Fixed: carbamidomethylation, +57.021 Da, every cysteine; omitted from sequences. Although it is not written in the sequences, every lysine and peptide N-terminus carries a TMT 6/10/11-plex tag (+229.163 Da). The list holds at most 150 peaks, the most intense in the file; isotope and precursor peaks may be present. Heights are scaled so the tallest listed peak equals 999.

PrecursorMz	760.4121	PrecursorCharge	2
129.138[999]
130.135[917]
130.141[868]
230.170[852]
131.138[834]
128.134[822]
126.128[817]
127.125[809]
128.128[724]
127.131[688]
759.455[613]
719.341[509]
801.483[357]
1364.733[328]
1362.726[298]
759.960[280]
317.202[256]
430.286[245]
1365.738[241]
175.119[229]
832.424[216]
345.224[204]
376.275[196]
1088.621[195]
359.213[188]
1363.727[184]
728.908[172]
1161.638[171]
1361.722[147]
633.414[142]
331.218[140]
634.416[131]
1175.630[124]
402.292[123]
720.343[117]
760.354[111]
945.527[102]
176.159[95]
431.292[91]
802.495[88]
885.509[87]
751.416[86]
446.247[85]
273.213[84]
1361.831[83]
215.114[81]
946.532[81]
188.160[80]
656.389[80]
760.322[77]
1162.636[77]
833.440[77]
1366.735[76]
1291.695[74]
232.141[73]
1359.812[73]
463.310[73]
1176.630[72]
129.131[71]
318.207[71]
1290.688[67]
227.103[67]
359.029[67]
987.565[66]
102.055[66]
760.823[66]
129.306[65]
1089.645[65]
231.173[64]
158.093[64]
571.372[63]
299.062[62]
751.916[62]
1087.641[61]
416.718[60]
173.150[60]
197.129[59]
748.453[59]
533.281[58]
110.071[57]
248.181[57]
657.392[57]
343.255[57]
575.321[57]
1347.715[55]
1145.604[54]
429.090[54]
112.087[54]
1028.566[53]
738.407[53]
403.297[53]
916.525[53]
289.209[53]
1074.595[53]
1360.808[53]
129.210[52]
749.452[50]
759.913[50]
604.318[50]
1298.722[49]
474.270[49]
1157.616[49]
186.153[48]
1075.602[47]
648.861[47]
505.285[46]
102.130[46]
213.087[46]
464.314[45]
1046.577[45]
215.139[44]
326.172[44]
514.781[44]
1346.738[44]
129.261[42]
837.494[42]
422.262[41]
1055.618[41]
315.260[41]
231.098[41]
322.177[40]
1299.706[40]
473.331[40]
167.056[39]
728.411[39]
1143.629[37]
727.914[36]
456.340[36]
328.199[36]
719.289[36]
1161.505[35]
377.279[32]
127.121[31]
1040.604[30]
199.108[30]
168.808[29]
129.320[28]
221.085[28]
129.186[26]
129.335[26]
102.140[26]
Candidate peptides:
1. ESSADILTEIGR (prob. 0.99)
Modifications: only the fixed ones
Calculated mass: 1518.8092 Da
Explained intensity: 60%
Cleavages seen: 11 of 11
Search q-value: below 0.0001
From protein: Voltage-gated monoatomic cation channel TMEM109 (Tmem109, Q6AYQ4)
Position in protein: 48-59
Matched peaks: 175.119 y1, 232.141 y2, 345.224 y3, 474.270 y4, 575.321 y5, 801.483 y7, 916.525 y8, 987.565 y9, 1074.595 y10, 1161.638 y11, 359.213 b1, 446.247 b2, 533.281 b3, 604.318 b4, 719.341 b5, 832.424 b6, 945.527 b7, 1046.577 b8, 158.093 y1-NH3, 215.114 y2-NH3, 328.199 y3-NH3, 1143.629 y11-H2O, 1028.566 b8-H2O, 1157.616 b9-H2O, 331.218 a1, 505.285 a3, 751.416 parent-H2O++, 102.055 imm E, 112.087 imm R-NH3, 230.170 intact tag, 126.128 tag reporter, 127.121 tag reporter, 127.125 tag reporter, 127.131 tag reporter, 128.128 tag reporter, 128.134 tag reporter, 129.131 tag reporter, 129.138 tag reporter, 130.135 tag reporter, 130.141 tag reporter, 131.138 tag reporter, 231.173 intact tag isotope, 720.343 b5 isotope, 751.916 parent-H2O++ isotope, 946.532 b7 isotope, 1075.602 y10 isotope, 1162.636 y11 isotope

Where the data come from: The sample was prepared from Rattus norvegicus. Sample conditions: strain: INS-1E; material: cell lysate; medium: Krebs-Ringer bicarbonate HEPES buffer; multiplexed conditions: high glucose 16.7 mM and low glucose 2.5 mM at 5, 30 and 60 min. Peptides were produced with trypsin as the protease. Instrument: LTQ Orbitrap Elite.